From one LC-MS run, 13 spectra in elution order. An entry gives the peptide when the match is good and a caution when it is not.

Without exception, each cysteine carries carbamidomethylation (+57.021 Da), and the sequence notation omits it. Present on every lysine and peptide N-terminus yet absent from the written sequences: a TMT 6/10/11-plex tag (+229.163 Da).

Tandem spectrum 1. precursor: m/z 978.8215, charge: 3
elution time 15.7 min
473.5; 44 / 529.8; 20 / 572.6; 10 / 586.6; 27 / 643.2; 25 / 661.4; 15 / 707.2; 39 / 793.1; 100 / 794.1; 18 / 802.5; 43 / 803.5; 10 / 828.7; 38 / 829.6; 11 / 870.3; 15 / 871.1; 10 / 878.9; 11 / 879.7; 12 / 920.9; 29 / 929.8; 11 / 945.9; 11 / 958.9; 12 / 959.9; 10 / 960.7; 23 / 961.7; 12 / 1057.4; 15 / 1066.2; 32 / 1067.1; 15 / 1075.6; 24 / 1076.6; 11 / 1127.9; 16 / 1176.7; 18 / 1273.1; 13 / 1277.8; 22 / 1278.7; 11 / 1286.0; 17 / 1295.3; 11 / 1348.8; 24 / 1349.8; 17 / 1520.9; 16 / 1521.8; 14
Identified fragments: none
Proposed sequence: unidentified

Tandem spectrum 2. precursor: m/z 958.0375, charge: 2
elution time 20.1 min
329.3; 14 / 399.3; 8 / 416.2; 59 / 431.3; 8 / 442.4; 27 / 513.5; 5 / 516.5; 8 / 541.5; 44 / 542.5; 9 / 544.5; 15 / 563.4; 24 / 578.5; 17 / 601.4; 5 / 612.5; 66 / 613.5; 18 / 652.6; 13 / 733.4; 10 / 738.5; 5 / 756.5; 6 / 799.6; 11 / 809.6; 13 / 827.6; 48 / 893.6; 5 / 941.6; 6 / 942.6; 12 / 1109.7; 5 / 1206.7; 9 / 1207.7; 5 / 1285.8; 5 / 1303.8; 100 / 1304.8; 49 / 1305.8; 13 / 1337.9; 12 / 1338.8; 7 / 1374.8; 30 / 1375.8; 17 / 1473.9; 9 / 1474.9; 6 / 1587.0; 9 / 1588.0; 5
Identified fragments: 578.5 = y3 | 1109.7 = y8 | 1206.7 = y9 | 1303.8 = y10 | 652.6 = y10^2 | 1374.8 = y11 | 1473.9 = y12 | 1587.0 = y13 | 329.3 = b1 | 442.4 = b2 | 541.5 = b3 | 612.5 = b4 | 1337.9 = b11 | 1285.8 = y10-H2O | 513.5 = a3 | 542.5 = b3 13C | 613.5 = b4 13C | 1207.7 = y9 13C | 1304.8 = y10 13C | 1338.8 = b11 13C | 1375.8 = y11 13C | 1474.9 = y12 13C | 1588.0 = y13 13C
Proposed sequence: VLVAPPSEEAN(+0.98)TTK
Reliability: very likely, 95%
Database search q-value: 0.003 | Order taken from the database: S7-N11, T12-K14

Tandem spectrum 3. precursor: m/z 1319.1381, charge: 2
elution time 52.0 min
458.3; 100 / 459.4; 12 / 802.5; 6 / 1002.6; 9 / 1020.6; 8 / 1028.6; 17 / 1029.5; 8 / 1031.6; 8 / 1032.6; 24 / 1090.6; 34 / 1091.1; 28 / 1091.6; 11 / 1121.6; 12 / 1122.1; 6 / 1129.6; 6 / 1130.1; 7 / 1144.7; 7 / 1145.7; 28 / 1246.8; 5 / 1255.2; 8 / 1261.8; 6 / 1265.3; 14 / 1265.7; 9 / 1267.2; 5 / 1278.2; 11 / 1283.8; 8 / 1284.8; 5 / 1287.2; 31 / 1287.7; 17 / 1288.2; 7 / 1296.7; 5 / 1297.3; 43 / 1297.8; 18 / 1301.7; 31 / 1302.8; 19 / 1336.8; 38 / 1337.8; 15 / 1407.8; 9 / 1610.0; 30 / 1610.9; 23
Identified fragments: 1336.8 = y11 | 1407.8 = y12 | 1610.0 = y14 | 1090.6 = y19^2 | 458.3 = b2 | 1028.6 = b7 | 1129.6 = b8 | 1301.7 = b10 | 1020.6 = y8-H2O | 1283.8 = b10-H2O | 459.4 = b2 13C | 1029.5 = b7 13C | 1302.8 = b10 13C | 1337.8 = y11 13C | 1610.9 = y14 13C
Proposed sequence: LDPPCTN(+0.98)TTAPSNYLNNPYVR
Reliability: very likely, 85%
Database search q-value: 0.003 | Order taken from the database: L1-D2, P3-N7, P11-R21

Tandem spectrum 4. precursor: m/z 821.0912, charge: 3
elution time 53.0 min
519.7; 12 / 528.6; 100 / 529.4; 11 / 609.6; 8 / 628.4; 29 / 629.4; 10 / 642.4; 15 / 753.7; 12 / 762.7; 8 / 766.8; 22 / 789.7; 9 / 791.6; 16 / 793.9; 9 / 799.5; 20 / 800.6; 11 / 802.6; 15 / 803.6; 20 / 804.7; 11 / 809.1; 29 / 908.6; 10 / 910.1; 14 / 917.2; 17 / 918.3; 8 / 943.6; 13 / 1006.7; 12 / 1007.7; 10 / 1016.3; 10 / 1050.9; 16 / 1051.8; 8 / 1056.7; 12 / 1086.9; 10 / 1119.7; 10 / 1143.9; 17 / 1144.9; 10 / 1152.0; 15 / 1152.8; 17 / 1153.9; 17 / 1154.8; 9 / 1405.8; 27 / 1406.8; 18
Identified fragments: 642.4 = y5 | 528.6 = y9^2 | 1016.3 = y17^2 | 943.6 = b6 | 1056.7 = b7 | 1405.8 = b10 | 910.1 = b14^2 | 1086.9 = b17^2 | 1143.9 = b18^2 | 1406.8 = b10 13C
Proposed sequence: AEQQWALYADGSIRPQQNR as its M+1 isotope
Reliability: toss-up, 60%

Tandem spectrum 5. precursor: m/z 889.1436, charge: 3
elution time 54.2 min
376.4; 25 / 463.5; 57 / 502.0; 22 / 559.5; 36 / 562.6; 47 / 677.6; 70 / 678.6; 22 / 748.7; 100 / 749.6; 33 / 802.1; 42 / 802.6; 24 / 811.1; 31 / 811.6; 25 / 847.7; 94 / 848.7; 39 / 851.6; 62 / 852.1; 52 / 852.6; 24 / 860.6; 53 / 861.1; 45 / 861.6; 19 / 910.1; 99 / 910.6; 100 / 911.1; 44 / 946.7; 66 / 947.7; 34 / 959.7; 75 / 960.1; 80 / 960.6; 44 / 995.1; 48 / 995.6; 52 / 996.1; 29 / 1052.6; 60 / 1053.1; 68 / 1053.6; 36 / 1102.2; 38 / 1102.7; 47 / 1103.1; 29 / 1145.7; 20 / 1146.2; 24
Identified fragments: 376.4 = y1 | 463.5 = y2 | 562.6 = y3 | 677.6 = y4 | 748.7 = y5 | 847.7 = y6 | 946.7 = y7 | 502.0 = b5^2 | 559.5 = b6^2 | 811.1 = b10^2 | 860.6 = b11^2 | 910.1 = b12^2 | 959.7 = b13^2 | 995.1 = b14^2 | 1052.6 = b15^2 | 1102.2 = b16^2 | 1145.7 = b17^2 or y17-H2O^2 | 678.6 = y4 13C | 749.6 = y5 13C | 848.7 = y6 13C | 947.7 = y7 13C
Proposed sequence: QKDGDDEWTSVVVAN(+0.98)VSK
Reliability: near certain, 99%
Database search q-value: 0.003 | Order taken from the database: Q1-D5, E7-S10

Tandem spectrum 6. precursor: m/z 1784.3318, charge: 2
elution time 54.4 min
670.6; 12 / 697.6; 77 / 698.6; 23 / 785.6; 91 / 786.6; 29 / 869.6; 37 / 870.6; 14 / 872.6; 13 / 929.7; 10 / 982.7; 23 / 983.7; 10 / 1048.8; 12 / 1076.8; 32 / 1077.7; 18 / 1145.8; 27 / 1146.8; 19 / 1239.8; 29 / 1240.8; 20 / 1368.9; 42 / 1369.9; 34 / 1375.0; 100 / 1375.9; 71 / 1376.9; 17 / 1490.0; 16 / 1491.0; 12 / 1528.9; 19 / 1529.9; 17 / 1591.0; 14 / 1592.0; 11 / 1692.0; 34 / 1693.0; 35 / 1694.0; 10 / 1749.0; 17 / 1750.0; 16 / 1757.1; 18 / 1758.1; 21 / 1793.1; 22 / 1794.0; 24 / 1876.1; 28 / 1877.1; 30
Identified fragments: 697.6 = y4 | 869.6 = y6 | 982.7 = y7 | 1145.8 = y8 | 1375.0 = y10 | 1490.0 = y11 | 1591.0 = y12 | 1876.1 = y15 | 670.6 = b4 | 785.6 = b5 | 872.6 = b6 | 929.7 = b7 | 1076.8 = b8 | 1239.8 = b9 | 1368.9 = b10 | 1528.9 = b11 | 1692.0 = b12 | 1793.1 = b13 | 1757.1 = y14-H2O | 1048.8 = a8 | 698.6 = y4 13C | 786.6 = b5 13C | 870.6 = y6 13C | 983.7 = y7 13C | 1077.7 = b8 13C | 1146.8 = y8 13C | 1240.8 = b9 13C | 1369.9 = b10 13C | 1375.9 = y10 13C | 1491.0 = y11 13C | 1529.9 = b11 13C | 1592.0 = y12 13C | 1693.0 = b12 13C | 1794.0 = b13 13C | 1877.1 = y15 13C
Proposed sequence: LQAQDSGFYECYTPSTDTQYLGN(+0.98)YSAK as its M+1 isotope
Reliability: very likely, 85%
Order taken from the database: L1-Q4, P14-S15, T18-Q19, G22-N23, Y24-K27

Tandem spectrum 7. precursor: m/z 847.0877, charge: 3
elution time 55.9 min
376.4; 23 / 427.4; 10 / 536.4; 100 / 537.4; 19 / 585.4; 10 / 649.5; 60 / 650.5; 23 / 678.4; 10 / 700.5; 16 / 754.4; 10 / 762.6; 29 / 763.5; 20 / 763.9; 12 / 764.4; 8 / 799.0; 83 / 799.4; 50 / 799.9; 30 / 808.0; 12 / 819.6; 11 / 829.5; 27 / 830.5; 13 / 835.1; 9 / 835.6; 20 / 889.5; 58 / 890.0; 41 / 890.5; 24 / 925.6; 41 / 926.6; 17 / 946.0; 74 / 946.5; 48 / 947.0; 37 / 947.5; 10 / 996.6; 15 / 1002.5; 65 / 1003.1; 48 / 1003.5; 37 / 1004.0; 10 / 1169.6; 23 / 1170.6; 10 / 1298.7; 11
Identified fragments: 376.4 = y1 | 536.4 = y2 | 649.5 = y3 | 762.6 = y4 | 925.6 = y5 | 996.6 = y6 | 1169.6 = b8 | 585.4 = b8^2 | 1298.7 = b9 | 678.4 = b10^2 | 808.0 = b13^2 | 889.5 = b14^2 | 946.0 = b15^2 | 1002.5 = b16^2 | 835.6 = y13-H2O^2 | 799.0 = b13-H2O^2 | 537.4 = y2 13C | 650.5 = y3 13C | 926.6 = y5 13C | 1170.6 = b8 13C
Proposed sequence: DN(+0.98)QTYM(+15.99)AVEGSTAYLLCK
Reliability: likely, 65%
Also possible: DNQ(+0.98)TYM(+15.99)AVEGSTAYLLCK - long shot, 10%

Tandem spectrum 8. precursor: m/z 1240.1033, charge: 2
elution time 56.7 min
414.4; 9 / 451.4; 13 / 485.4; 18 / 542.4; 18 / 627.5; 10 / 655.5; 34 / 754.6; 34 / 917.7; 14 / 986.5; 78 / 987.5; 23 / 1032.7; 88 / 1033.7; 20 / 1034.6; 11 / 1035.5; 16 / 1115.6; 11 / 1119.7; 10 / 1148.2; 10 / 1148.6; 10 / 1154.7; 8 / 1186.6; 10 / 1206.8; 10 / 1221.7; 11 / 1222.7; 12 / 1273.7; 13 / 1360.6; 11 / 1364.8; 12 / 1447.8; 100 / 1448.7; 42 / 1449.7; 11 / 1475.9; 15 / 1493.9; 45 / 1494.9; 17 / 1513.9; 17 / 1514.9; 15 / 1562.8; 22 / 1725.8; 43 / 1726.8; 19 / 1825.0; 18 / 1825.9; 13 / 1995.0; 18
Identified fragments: 451.4 = y3 | 986.5 = y7 | 1115.6 = y8 | 1273.7 = y10 | 1360.6 = y11 | 1447.8 = y12 | 1562.8 = y13 | 1725.8 = y14 | 1825.0 = y15 | 1995.0 = y17 | 414.4 = b2 | 485.4 = b3 | 542.4 = b4 | 655.5 = b5 | 754.6 = b6 | 917.7 = b7 | 1032.7 = b8 | 1119.7 = b9 | 1206.8 = b10 | 1364.8 = b12 | 1493.9 = b13 | 1475.9 = b13-H2O | 627.5 = a5 | 987.5 = y7 13C | 1033.7 = b8 13C | 1448.7 = y12 13C | 1494.9 = b13 13C | 1726.8 = y14 13C | 1825.9 = y15 13C
Proposed sequence: ALAGLVYN(+0.98)SSGTEPCYDIYR
Reliability: near certain, 99%
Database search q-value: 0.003 | Order taken from the database: A1-L2, G11-T12, P14-D17, I18-R20

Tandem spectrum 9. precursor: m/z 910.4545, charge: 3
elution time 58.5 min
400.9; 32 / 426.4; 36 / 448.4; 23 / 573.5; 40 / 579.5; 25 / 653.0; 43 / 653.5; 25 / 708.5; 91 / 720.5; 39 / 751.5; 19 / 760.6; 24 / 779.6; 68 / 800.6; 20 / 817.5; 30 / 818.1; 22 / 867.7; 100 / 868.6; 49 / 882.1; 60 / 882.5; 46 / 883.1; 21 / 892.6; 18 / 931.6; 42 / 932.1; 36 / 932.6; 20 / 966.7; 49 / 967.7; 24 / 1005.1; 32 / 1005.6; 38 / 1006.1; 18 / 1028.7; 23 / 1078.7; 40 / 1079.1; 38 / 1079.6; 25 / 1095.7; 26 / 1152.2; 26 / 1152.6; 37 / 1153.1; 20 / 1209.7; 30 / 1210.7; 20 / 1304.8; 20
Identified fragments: 426.4 = y4 | 573.5 = y5 | 720.5 = y6 | 867.7 = y7 | 966.7 = y8 | 1095.7 = y9 | 1209.7 = y10 | 800.6 = b5 | 400.9 = b5^2 | 1028.7 = b7 | 1304.8 = b9 | 653.0 = b9^2 | 760.6 = b11^2 | 817.5 = b12^2 | 882.1 = b13^2 | 931.6 = b14^2 | 1005.1 = b15^2 | 1078.7 = b16^2 | 1152.2 = b17^2 | 579.5 = b8-H2O^2 | 751.5 = b11-H2O^2 | 868.6 = y7 13C | 967.7 = y8 13C | 1210.7 = y10 13C
Proposed sequence: AREVDEVFESQNEVFFFPGPR as its M+1 isotope
Reliability: very likely, 95%
Order taken from the database: A1-D5, E6-V7, F8-E9, S10-Q11, P18-R21

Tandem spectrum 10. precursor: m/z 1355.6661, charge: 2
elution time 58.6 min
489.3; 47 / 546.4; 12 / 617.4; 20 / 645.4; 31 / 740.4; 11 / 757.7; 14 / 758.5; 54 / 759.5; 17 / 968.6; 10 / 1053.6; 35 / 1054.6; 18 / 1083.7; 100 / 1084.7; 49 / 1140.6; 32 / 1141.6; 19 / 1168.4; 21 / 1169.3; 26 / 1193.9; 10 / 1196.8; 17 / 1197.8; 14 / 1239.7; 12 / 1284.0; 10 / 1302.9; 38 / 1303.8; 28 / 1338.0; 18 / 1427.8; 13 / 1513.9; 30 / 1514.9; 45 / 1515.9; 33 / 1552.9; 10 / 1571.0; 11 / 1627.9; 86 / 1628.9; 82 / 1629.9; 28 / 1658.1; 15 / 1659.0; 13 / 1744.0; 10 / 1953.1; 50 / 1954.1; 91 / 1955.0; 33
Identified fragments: 740.4 = y5 | 1053.6 = y8 | 1140.6 = y9 | 1239.7 = y10 | 1427.8 = y12 | 1514.9 = y13 | 1627.9 = y14 | 1953.1 = y17 | 1169.3 = y21^2 | 489.3 = b3 | 546.4 = b4 | 645.4 = b5 | 758.5 = b6 | 968.6 = b8 | 1083.7 = b9 | 1196.8 = b10 | 1284.0 = b11 | 1571.0 = b14 | 1658.1 = b15 | 1552.9 = b14-H2O | 1954.1 = b18-NH3 | 617.4 = a5 | 759.5 = b6 13C | 1054.6 = y8 13C | 1084.7 = b9 13C | 1141.6 = y9 13C | 1515.9 = y13 13C | 1628.9 = y14 13C | 1659.0 = b15 13C | 1955.0 = b18-NH3 13C
Proposed sequence: SGN(+0.98)GVLPLN(+0.98)LSSTVSPSEEYWSR
Reliability: very likely, 95%
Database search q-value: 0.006 | Order taken from the database: S1-G2, P7-L8, S12-T13, P16-E18, E19-R23

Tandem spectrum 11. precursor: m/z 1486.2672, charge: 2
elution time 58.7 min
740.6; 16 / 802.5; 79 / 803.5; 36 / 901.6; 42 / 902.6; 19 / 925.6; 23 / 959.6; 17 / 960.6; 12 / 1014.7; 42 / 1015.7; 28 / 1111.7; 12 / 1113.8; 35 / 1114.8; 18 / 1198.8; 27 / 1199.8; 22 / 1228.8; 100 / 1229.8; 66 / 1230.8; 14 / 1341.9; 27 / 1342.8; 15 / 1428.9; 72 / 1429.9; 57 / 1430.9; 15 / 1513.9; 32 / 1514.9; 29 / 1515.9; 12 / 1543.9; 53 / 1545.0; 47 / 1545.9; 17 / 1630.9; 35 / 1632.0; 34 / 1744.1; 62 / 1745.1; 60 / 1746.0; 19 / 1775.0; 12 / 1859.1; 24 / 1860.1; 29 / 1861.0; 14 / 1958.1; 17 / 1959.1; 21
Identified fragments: 740.6 = y4 | 925.6 = y6 | 1111.7 = y7 | 1198.8 = y8 | 1543.9 = y11 | 1630.9 = y12 | 1744.1 = y13 | 1859.1 = y14 | 1958.1 = y15 | 802.5 = b5 | 901.6 = b6 | 1014.7 = b7 | 1113.8 = b8 | 1228.8 = b9 | 1341.9 = b10 | 1428.9 = y10 or b11 | 803.5 = b5 13C | 902.6 = b6 13C | 1015.7 = b7 13C | 1114.8 = b8 13C | 1199.8 = y8 13C | 1229.8 = b9 13C | 1342.8 = b10 13C | 1545.0 = y11 13C | 1632.0 = y12 13C | 1745.1 = y13 13C | 1860.1 = y14 13C | 1959.1 = y15 13C
Proposed sequence: TENLDVIVN(+0.98)ISDTESWGQHVQK
Reliability: near certain, 98%
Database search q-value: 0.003 | Order taken from the database: T1-D5, D12-E14, G17-Q18, H19-K22

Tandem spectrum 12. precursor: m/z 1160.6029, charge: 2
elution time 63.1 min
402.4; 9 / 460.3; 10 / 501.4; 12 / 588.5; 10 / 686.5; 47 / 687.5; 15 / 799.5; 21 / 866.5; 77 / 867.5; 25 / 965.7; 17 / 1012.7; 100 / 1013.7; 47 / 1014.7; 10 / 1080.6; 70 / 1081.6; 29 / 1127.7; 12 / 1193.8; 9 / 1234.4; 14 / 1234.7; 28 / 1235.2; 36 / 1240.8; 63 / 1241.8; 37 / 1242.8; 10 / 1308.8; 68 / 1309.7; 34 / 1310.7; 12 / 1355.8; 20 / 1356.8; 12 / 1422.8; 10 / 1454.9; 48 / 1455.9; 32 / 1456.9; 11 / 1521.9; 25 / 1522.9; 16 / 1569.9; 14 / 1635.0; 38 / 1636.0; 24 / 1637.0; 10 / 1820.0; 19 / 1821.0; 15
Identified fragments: 460.3 = y3 | 686.5 = y5 | 799.5 = y6 | 1012.7 = y8 | 1127.7 = y9 | 1240.8 = y10 | 1355.8 = y11 | 1454.9 = y12 | 1569.9 = y13 | 1820.0 = y15 | 402.4 = b2 | 501.4 = b3 | 588.5 = b4 | 866.5 = b6 | 965.7 = b7 | 1080.6 = b8 | 1193.8 = b9 | 1308.8 = b10 | 1422.8 = b11 | 1521.9 = b12 | 1635.0 = b13 | 687.5 = y5 13C | 867.5 = b6 13C | 1013.7 = y8 13C | 1081.6 = b8 13C | 1241.8 = y10 13C | 1309.7 = b10 13C | 1356.8 = y11 13C | 1455.9 = y12 13C | 1522.9 = b12 13C | 1636.0 = b13 13C | 1821.0 = y15 13C
Proposed sequence: ATVSYDVDLDNVLPEWVR
Reliability: near certain, 99%
Order taken from the database: A1-T2, P14-E15, W16-R18

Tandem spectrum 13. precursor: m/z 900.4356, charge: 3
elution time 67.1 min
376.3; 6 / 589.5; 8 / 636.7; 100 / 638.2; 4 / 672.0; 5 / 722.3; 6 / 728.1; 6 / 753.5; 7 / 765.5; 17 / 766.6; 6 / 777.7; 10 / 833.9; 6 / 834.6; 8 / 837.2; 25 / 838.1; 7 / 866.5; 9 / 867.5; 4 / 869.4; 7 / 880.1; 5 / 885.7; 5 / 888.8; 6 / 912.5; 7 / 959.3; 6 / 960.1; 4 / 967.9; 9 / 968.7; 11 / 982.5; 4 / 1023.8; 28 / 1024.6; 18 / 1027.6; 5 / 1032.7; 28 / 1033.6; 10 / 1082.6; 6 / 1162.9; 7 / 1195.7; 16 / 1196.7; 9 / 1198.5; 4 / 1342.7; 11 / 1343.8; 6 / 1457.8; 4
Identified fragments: 376.3 = y1 | 636.7 = y3 | 765.5 = y4 | 912.5 = y5 | 1027.6 = y6 | 753.5 = b4 | 866.5 = b5 | 1082.6 = b7 | 1195.7 = b8 | 1342.7 = b9 | 672.0 = b9^2 | 1457.8 = b10 | 837.2 = b12^2 | 967.9 = b14^2 | 1032.7 = b15^2 | 777.7 = b11-H2O^2 | 885.7 = b13-H2O^2 | 1023.8 = b15-H2O^2 | 766.6 = y4 13C | 867.5 = b5 13C | 1196.7 = b8 13C | 1343.8 = b9 13C
Proposed sequence: N(+0.98)CTFIDTLFDNTDFEPYK
Reliability: very likely, 95%
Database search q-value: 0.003 | Order taken from the database: N1-F4, D6-T7, N11-T12, P16-Y17

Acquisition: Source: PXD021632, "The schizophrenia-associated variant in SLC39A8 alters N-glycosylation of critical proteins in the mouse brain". Conditions of this sample: organism: Mus musculus; material: cerebral cortex; time: adult; extract: N-glycopeptides (HILIC and multi-lectin enrichment, PNGase F deglycosylated); fraction: 8. Proteins were proteolysed with trypsin. The fragmentation method was CID, and the measurements were made on Orbitrap Fusion Lumos. Low-resolution MS/MS; allow 0.5 m/z on fragment masses.